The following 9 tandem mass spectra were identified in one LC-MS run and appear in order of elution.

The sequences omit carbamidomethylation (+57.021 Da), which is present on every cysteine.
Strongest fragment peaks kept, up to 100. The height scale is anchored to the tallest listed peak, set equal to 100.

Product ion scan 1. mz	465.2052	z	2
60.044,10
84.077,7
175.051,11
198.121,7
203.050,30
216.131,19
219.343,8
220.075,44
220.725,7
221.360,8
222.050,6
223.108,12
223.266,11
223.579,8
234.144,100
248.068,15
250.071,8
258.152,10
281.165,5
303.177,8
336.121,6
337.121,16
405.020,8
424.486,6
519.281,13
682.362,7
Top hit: CSYDGLSK
Probability: 0.90
Runners-up: none
Mass error: -0.2 ppm
Fragment matches: immonium S = 60.044, y2-H2O = 216.131, a2 = 220.075, y2 = 234.144, b2 = 248.068, internal YDG = 336.121, y5 = 519.281

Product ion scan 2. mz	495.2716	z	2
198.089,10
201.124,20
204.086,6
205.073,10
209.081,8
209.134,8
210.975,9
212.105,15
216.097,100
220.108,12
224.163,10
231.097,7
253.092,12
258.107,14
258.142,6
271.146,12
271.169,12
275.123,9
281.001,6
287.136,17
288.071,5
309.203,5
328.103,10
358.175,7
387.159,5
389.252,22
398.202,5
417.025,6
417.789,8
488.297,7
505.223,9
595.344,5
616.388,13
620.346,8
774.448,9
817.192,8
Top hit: SGAASQVTLR
Probability: 0.90
Runners-up: none
Mass error: -1.5 ppm
Fragment matches: b3-H2O = 198.089, b3 = 216.097, b4 = 287.136, internal AASQ = 358.175, y3 = 389.252, y7 = 774.448

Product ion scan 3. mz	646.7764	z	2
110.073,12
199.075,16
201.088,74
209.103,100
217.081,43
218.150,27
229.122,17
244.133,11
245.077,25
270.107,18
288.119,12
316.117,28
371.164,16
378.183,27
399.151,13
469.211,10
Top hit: AEDTATYYCAK
Probability: 0.90
Runners-up: none
Mass error: -0.6 ppm
Fragment matches: b2 = 201.088, internal DT = 217.081, y2 = 218.150, internal ED = 245.077, a3 = 288.119, b3 = 316.117, y3 = 378.183, b4-H2O = 399.151

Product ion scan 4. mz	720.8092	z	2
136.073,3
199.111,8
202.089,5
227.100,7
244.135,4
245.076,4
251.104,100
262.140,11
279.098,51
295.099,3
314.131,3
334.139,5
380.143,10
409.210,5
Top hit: DYTPEM[Oxidation]HAAFDK
Probability: 0.90
Runners-up: none
Mass error: +0.8 ppm
Fragment matches: immonium Y = 136.073, a2 = 251.104, y2 = 262.140, b2 = 279.098, internal AFD = 334.139, b3 = 380.143, y3 = 409.210

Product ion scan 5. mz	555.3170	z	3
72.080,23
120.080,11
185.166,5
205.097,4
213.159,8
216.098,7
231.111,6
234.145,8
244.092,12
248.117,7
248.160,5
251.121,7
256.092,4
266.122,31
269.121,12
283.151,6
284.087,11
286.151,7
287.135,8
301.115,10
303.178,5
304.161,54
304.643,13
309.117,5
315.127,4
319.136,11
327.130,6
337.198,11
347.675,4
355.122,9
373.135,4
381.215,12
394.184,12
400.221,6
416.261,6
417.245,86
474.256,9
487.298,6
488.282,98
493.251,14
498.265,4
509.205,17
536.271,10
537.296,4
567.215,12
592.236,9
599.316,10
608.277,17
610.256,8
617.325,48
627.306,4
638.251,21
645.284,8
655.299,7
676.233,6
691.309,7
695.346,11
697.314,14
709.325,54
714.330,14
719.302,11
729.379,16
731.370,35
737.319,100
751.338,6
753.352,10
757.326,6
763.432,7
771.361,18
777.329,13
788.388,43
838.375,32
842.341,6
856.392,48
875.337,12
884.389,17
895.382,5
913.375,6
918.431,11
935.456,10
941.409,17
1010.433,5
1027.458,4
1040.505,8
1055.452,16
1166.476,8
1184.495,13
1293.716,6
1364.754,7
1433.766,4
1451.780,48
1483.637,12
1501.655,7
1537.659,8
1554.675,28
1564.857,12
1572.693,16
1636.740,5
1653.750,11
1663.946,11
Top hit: VLSAADKTNVKGVFSK
Probability: 0.90
Runners-up: none
Mass error: -0.8 ppm
Fragment matches: immonium V = 72.080, immonium F = 120.080, a2 = 185.166, b2 = 213.159, y2 = 234.145, y3 = 381.215, y5 = 537.296, y12 = 1293.716, y13 = 1364.754, y14-H2O = 1433.766, y14 = 1451.780, y15 = 1564.857

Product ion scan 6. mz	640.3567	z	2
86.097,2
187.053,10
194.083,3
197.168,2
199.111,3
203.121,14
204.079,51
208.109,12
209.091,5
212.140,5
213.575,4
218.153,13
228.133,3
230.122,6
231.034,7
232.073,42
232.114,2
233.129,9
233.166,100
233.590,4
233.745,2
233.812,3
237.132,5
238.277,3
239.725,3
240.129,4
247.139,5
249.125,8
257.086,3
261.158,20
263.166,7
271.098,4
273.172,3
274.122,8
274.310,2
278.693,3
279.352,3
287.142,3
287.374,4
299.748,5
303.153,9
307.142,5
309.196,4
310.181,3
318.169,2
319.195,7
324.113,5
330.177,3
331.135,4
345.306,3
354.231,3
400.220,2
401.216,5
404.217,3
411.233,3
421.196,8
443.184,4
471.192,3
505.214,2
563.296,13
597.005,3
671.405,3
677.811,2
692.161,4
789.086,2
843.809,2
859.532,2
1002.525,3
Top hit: FLCAVGTVLTAK
Probability: 0.90
Runners-up: none
Mass error: -1.4 ppm
Fragment matches: immonium L/I = 86.097, y2 = 218.153, a2 = 233.166, b2 = 261.158, y3 = 319.195, b3 = 421.196, y7-H2O = 671.405, y9 = 859.532, y10-NH3 = 1002.525

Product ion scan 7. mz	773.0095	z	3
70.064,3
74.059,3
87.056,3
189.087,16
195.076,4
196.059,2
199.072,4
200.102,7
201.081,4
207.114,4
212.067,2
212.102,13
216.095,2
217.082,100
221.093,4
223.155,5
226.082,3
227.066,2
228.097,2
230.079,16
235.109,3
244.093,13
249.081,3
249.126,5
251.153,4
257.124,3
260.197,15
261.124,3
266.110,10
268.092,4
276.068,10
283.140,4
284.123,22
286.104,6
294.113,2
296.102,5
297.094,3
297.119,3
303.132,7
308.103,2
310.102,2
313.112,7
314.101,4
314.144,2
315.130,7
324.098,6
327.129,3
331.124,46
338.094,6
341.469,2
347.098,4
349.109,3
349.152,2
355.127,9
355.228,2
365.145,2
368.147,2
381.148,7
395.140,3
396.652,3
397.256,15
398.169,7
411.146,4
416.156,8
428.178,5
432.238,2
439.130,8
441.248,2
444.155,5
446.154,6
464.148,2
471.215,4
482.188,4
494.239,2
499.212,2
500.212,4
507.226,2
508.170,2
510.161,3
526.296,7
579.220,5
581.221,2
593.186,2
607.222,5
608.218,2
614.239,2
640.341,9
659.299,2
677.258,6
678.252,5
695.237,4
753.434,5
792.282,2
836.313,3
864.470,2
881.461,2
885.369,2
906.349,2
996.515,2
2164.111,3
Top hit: TDNPADCYANAQDQLNEHIK
Probability: 0.99
Runners-up: none
Mass error: -0.4 ppm
Fragment matches: immonium P = 70.064, y1++ = 74.059, immonium N = 87.056, a2 = 189.087, b2-H2O = 199.072, internal AQ = 200.102, internal YA-CO = 207.114, internal NP = 212.102, b2 = 217.082, internal DN = 230.079, internal YA = 235.109, internal QD = 244.093, internal ANA = 257.124, y2 = 260.197, internal DC = 276.068, internal NPA = 283.140, internal PAD = 284.123, a3 = 303.132, b3-H2O = 313.112, b3-NH3 = 314.101, internal NAQ = 314.144, internal AQD = 315.130, internal DNP = 327.129, b3 = 331.124, internal YAN = 349.152, internal CYA = 395.140, y3 = 397.256, internal DNPA = 398.169, b4-NH3 = 411.146, b4 = 428.178, y7-H2O++ = 432.238, internal DCY = 439.130, y7++ = 441.248, internal PADC = 444.155, b5-NH3 = 482.188, internal LNEH = 494.239, b5 = 499.212, y4 = 526.296, internal PADCY = 607.222, b6 = 614.239, y5 = 640.341, internal PADCYA = 678.252, y6 = 753.434, y7-NH3 = 864.470, y8 = 996.515

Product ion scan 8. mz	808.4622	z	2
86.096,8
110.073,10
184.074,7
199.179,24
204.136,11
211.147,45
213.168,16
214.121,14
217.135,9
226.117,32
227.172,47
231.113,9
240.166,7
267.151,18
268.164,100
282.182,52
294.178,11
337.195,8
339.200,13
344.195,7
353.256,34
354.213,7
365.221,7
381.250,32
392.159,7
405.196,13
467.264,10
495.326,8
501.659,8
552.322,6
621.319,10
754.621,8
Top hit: IPAVLSGFPQLQAFK
Probability: 0.90
Runners-up: none
Mass error: -2.2 ppm
Fragment matches: immonium L/I = 86.096, b2 = 211.147, internal PAV = 268.164, b3 = 282.182, y2 = 294.178, a4 = 353.256, y3 = 365.221, b4 = 381.250, internal PQLQ = 467.264

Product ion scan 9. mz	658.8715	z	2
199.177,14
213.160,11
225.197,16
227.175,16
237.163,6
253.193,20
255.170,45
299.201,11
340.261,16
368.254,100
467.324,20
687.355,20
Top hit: [Acetyl]-VLIVYPWTQR
Probability: 0.90
Runners-up: none
Mass error: -0.3 ppm
Fragment matches: internal IV = 213.160, a2 = 227.175, b2-H2O = 237.163, b2 = 255.170, a3 = 340.261, b3 = 368.254, b4 = 467.324, y5 = 687.355

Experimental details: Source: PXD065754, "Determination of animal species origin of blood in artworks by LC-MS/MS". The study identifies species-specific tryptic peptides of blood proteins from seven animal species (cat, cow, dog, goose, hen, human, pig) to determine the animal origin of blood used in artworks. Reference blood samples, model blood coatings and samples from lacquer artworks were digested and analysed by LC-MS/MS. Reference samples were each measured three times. Sample details: extract: tryptic peptide digest. Proteolytic enzyme: trypsin. These spectra were measured on timsTOF HT.